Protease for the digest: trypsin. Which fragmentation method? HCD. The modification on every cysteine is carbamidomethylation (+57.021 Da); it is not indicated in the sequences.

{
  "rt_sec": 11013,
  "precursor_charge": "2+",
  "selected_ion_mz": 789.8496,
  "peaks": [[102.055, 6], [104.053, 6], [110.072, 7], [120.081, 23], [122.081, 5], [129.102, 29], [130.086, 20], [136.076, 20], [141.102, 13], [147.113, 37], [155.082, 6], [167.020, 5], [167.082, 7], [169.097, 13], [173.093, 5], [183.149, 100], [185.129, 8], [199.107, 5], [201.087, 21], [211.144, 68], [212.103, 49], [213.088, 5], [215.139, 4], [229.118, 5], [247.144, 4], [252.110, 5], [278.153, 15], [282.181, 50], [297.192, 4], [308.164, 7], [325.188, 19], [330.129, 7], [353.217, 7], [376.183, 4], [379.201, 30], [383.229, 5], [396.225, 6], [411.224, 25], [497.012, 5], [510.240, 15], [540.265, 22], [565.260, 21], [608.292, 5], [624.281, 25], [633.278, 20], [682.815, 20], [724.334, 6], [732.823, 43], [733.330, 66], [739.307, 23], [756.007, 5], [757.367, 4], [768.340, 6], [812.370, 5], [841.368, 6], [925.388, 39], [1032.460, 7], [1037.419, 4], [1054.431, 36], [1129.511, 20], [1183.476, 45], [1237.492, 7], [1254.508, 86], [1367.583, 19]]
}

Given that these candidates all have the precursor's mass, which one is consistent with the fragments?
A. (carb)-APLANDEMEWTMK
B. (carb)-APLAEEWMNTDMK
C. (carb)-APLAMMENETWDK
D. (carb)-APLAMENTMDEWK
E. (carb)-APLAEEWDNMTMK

Best fit: E
Matched fragment ions of the b and y series: 10 for A, 12 for B, 8 for C, 8 for D and 15 for E.

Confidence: very high, 99%
Peak identities:
183.149,internal PL-CO
1254.508,y10
211.144,internal PL
733.330,y12++ 13C
282.181,internal PLA
212.103,b2
1183.476,y9
732.823,y12++
925.388,y7
147.113,y1
1054.431,y8
379.201,y3
129.102,y1-H2O
624.281,y5
411.224,internal PLAE
739.307,y6
540.265,internal PLAEE
201.087,internal AE
130.086,y1-NH3
325.188,b3
1367.583,y11
278.153,y2
510.240,y4
185.129,internal LA
1237.492,y10-NH3
330.129,internal AEE
396.225,b4
102.055,E immonium
104.053,M immonium
173.093,internal AE-CO
297.192,a3